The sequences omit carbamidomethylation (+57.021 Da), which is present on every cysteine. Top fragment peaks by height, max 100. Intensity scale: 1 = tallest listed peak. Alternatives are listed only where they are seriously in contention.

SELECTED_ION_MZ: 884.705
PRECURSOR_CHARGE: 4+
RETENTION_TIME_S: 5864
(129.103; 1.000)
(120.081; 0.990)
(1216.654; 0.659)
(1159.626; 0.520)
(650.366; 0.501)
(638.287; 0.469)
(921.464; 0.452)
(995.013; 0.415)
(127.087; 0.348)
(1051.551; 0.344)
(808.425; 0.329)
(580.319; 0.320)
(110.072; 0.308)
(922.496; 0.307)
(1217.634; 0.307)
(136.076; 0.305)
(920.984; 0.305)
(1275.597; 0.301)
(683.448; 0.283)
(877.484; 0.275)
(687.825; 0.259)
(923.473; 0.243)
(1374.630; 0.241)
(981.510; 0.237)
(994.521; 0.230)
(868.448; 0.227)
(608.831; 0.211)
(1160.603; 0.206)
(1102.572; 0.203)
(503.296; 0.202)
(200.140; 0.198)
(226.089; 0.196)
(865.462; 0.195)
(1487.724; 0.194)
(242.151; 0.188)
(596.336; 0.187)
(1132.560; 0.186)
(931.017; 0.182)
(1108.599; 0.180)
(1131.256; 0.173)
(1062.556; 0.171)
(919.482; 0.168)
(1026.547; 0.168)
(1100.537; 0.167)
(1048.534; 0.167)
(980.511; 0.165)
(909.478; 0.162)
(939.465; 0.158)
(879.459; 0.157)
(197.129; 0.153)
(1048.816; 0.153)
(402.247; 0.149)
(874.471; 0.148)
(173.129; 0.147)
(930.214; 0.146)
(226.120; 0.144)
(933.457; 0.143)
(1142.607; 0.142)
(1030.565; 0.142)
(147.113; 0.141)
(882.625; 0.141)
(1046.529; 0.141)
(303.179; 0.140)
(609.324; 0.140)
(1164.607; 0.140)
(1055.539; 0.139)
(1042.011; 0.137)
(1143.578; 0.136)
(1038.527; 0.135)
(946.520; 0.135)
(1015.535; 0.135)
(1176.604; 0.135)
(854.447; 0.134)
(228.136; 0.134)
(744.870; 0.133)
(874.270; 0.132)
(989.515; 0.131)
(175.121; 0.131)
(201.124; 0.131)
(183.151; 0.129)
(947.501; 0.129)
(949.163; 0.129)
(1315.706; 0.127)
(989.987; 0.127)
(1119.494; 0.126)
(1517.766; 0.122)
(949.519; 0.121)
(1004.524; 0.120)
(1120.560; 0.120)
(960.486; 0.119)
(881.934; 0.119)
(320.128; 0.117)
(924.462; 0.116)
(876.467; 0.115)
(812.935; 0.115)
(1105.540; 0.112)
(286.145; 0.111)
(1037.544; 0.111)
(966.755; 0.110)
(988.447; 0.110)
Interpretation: GVGEVSRDCSLDVILGFDVSDVGPGQNIFTVQR
P(correct): 90%
Alternatives: nothing close
PTMs: only the fixed ones | Formula: C152H243N43O52S | Share of listed intensity explained: 33% | Bond coverage: 14 of 32 | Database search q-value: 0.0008 | Protein: Collagen alpha-3(VI) chain isoform X2 (COL6A3, A0A6J0UD58) | Protein positions: 1827-1859 | Precursor neutral mass: 3534.791 Da
Assignments: 129.103 a2; 120.081 imm. F; 1216.654 y11; 1159.626 y10; 650.366 y5; 638.287 b12^2; 580.319 y10^2; 877.484 y7; 687.825 b13^2; 1374.630 b13; 608.831 y11^2; 503.296 y4; 1487.724 b14; 1062.556 y9; 402.247 y3; 1142.607 y10-NH3; 303.179 y2; 175.121 y1; 1315.706 y12; 1517.766 y14; 320.128 internal GFD

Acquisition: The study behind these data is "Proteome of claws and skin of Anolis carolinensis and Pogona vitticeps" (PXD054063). Species in the dataset: Anolis carolinensis and Pogona vitticeps. Sample conditions: material: back skin. The proteins were cleaved with trypsin. The instrument in this experiment was Orbitrap Exploris 480; ions were fragmented by HCD.